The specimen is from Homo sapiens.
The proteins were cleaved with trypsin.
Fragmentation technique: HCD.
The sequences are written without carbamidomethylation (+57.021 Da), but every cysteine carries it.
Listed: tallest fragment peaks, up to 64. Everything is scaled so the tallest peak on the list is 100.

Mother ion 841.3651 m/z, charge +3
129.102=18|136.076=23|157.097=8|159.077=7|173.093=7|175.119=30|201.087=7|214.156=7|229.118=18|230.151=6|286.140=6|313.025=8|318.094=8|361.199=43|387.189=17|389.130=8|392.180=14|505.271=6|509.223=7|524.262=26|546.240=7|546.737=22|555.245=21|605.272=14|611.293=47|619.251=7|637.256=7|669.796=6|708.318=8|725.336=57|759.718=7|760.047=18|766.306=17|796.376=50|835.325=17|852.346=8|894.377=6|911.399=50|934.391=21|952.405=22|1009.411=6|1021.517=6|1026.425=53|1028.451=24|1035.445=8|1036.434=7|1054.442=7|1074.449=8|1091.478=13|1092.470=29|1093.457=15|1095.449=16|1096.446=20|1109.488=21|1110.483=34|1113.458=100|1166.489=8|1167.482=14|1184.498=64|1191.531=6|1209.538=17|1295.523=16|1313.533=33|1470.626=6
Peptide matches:
#1 YGSGSGQQ[+0.9840]SVTGVEASDDANSYWR, probability 90%
#2 YGSGSGQQSVTGVEASDDANSYWR as its M+1 isotope, probability 10%
The 1 Da shift has two readings: isotope or deamidation.
PTMs: deamidation on Q8 | Chemical formula: C105H152N30O43 | Mass error: +4.2 ppm | Explained intensity: 80% | Protein: Stromal cell-derived factor 2-like protein 1 (SDF2L1, Q9HCN8) | Organism: Homo sapiens | Order not shown by the fragments: Y1-Q7, S9-V10, T11-G12
Annotation (best match): int. GV-CO = 129.102; immonium Y = 136.076; int. GV = 157.097; int. TG = 159.077; int. EA-CO = 173.093; y1 = 175.119; int. EA = 201.087; int. VE = 229.118; int. GVE = 286.140; int. SDD = 318.094; y2 = 361.199; int. TGVE = 387.189; int. ASDD = 389.130; y3 = 524.262; y4 = 611.293; b7-H2O = 619.251; b7 = 637.256; y5-NH3 = 708.318; y5 = 725.336; b8 = 766.306; y6 = 796.376; b9-H2O = 835.325; y7-NH3 = 894.377; y7 = 911.399; b10-H2O = 934.391; b10 = 952.405; y8-NH3 = 1009.411; y8 = 1026.425; b11-H2O = 1035.445; b11-NH3 = 1036.434; b12-H2O = 1092.470; b12-NH3 = 1093.457; y9-H2O = 1095.449; y9-NH3 = 1096.446; b12 = 1110.483; y9 = 1113.458; y10-H2O = 1166.489; y10-NH3 = 1167.482; y10 = 1184.498; b13-H2O = 1191.531; b13 = 1209.538; y11-H2O = 1295.523; y11 = 1313.533